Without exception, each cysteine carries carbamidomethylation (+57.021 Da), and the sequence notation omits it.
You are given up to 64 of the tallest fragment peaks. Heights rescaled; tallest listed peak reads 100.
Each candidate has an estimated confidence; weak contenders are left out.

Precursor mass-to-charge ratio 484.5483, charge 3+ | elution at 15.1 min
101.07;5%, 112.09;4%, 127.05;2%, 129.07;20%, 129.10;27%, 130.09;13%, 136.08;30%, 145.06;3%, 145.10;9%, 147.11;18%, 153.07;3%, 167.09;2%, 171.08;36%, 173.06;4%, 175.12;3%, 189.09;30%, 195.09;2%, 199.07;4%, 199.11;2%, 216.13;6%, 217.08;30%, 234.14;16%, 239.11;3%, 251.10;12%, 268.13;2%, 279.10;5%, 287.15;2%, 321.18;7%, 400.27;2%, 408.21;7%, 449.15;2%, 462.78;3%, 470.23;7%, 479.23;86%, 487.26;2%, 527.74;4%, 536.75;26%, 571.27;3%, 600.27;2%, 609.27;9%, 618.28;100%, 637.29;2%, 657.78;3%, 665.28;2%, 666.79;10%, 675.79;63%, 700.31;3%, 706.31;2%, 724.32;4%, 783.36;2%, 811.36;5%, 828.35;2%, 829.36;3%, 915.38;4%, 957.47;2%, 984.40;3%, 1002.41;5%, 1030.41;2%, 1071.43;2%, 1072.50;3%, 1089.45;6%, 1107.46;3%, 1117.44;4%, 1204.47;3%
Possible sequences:
#1 TDYDTREYSSSK (secure)
Molecular formula: C60H90N16O26; Error: +1.3 ppm; Intensity explained: 76%; Bonds covered: 10 of 11; Protein: E3 ubiquitin-protein ligase RBBP6 (RBBP6, Q7Z6E9); Neutral mass: 1450.623 Da; Order not shown by the fragments: T5-R6
Annotated peaks:
ion	m/z
imm. R-NH3	112.09
y1-H2O	129.10
y1-NH3	130.09
imm. Y	136.08
y1	147.11
a2	189.09
b2-H2O	199.07
y2-H2O	216.13
b2	217.08
y2	234.14
int YS	251.10
int DY	279.10
y3	321.18
y4	408.21
y8-H2O²⁺	470.23
y8²⁺	479.23
y9-H2O²⁺	527.74
y9²⁺	536.75
y5	571.27
y10-H2O²⁺	609.27
y10²⁺	618.28
y11-H2O²⁺	666.79
y11²⁺	675.79
y6	700.31
y8	957.47
y9	1072.50

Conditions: The sample comes from Homo sapiens. Sample details: strain: HEK293T; material: cells. The proteins underwent trypsin digestion. Which fragmentation method? HCD.